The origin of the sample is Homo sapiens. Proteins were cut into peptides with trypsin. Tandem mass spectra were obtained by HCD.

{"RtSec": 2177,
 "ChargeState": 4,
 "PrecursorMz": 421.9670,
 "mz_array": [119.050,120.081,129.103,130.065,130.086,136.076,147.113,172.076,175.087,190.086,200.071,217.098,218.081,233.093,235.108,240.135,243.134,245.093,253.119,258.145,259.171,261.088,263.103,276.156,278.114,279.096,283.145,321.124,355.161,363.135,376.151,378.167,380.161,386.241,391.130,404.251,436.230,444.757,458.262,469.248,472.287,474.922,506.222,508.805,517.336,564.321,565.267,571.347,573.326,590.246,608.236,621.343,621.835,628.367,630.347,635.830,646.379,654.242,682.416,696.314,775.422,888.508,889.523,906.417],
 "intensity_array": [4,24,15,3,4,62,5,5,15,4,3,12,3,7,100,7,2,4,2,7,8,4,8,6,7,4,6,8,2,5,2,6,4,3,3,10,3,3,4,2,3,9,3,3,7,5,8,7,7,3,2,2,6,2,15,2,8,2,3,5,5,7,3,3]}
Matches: {"DFYNEKLEEIKEK": "confident"}
Calculated monoisotopic mass: 1683.8356 Da; Mass error: +2.0 ppm; Explained intensity: 68%; Backbone bonds with an ion: 11 of 12; From protein: Leucine-rich repeat-containing protein 49 (LRRC49, Q8IUZ0); Residues: 612-624; Organism: Homo sapiens; Observed mass: 1683.839 Da
Annotated peaks:
| m/z | ion |
|---|---|
| 235.108 | a2 |
| 136.076 | imm. Y |
| 120.081 | imm. F |
| 129.103 | y1-H2O |
| 630.347 | y10++ |
| 404.251 | y3 |
| 474.922 | y11+++ |
| 263.103 | b2 |
| 646.379 | y5 |
| 259.171 | y4++ |
| 573.326 | y9++ |
| 517.336 | y4 |
| 258.145 | y2-H2O |
| 278.114 | int(YN) |
| 888.508 | y7 |
| 621.835 | y10-NH3++ |
| 276.156 | y2 |
| 775.422 | y6 |
| 147.113 | y1 |
| 564.321 | y9-H2O++ |
| 245.093 | b2-H2O |
| 130.086 | y1-NH3 |
| 508.805 | y8++ |
| 386.241 | y3-H2O |
| 444.757 | y7++ |
| 621.343 | y10-H2O++ |
| 243.134 | int(LE) |
| 628.367 | y5-H2O |